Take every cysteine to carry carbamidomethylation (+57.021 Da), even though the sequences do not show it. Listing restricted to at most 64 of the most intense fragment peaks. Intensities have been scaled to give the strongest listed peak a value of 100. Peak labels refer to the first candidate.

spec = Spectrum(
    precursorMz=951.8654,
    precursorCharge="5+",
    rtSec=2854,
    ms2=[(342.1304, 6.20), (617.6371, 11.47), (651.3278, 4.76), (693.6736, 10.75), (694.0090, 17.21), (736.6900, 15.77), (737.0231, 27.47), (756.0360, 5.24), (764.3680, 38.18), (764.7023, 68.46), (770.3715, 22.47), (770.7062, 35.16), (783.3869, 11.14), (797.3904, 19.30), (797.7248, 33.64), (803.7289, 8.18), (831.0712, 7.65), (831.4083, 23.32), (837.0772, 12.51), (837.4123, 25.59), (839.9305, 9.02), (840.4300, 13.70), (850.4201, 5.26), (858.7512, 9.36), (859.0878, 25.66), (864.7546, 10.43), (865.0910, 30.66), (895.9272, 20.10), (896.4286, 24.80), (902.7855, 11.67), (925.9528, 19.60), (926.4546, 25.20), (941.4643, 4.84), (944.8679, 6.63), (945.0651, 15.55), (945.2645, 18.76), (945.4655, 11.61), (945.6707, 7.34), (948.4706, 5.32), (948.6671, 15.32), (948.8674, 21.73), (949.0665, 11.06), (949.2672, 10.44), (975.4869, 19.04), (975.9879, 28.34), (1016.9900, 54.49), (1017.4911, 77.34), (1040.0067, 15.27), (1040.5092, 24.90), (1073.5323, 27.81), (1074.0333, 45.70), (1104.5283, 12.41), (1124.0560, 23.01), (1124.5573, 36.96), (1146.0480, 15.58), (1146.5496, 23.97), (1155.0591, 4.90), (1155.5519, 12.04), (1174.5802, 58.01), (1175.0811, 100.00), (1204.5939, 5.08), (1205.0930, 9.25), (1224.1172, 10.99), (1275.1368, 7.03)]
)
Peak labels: 1175.0811: y19^2 isotope, 1017.4911: y16^2 isotope, 1174.5802: y19^2, 1016.9900: y16^2, 1074.0333: y17^2 isotope, 1124.5573: y18^2 isotope, 770.7062: b20^3 isotope, 975.9879: b17^2 isotope, 1073.5323: y17^2, 737.0231: b19^3 isotope, 837.4123: b22^3 isotope, 926.4546: b16^2 isotope, 1040.5092: b18^2 isotope, 896.4286: y14^2 isotope, 1146.5496: b20-17^2, 831.4083: b14-17^2, 1124.0560: y18^2, 770.3715: b20^3, 948.8674: prec-17^5 2nd isotope, 895.9272: y14^2, 925.9528: b16^2, 975.4869: b17^2, 694.0090: b18^3 isotope, 736.6900: b19^3, 1146.0480: b20-18^2, 948.6671: prec-17^5 isotope, 1040.0067: b18^2, 840.4300: b14^2 isotope, 837.0772: b22^3, 1104.5283: b19^2, 1155.5519: b20^2 isotope, 617.6371: b16^3, 783.3869: b13^2, 949.0665: prec-17^5 3rd isotope, 1224.1172: y20^2, 693.6736: b18^3, 1205.0930: b21^2 isotope, 839.9305: b14^2, 948.4706: prec-17^5, 1204.5939: b21^2, 1155.0591: b20^2, 941.4643: b8
Leading candidate: GRLHAYDQHLNM[+15.9949]ILGDVEETVTTIEIDEETYEEIYKSTKR [very likely]
Modifications: oxidation on M12 | Chemical formula: C206H324N54O73S | Calculated monoisotopic mass: 4754.3021 Da | Mass error: -2.4 ppm | Share of listed intensity explained: 73% | From protein: U6 snRNA-associated Sm-like protein LSm3 (LSM3, P62310) | Residues: 41-80 | Neutral mass: 4754.291 Da | Residues whose order the peaks leave open: G1-Q8, H9-I13, G15-D16, E25-I26, D27-R40

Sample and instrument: The sample was prepared from Homo sapiens. For digestion, trypsin was used. The experiment used HCD for fragmentation.